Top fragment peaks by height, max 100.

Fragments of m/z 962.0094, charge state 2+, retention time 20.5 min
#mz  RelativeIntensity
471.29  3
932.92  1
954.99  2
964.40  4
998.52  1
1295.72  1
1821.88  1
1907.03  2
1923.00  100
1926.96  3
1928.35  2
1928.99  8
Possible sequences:
- (+57.02)-GGSIQQYIYKQEPVQK 0.30
Measured neutral mass: 1922.004 Da
Assignments: 1923.00 is precursor, 471.29 is y(4), 1295.72 is y(10)

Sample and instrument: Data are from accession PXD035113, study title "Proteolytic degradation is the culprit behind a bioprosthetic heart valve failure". The sample originates from Homo sapiens. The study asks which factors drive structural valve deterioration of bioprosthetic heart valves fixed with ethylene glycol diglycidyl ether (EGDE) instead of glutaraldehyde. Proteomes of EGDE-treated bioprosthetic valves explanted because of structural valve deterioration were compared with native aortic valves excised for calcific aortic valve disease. Protein digestion was performed with trypsin. These spectra were measured on maXis.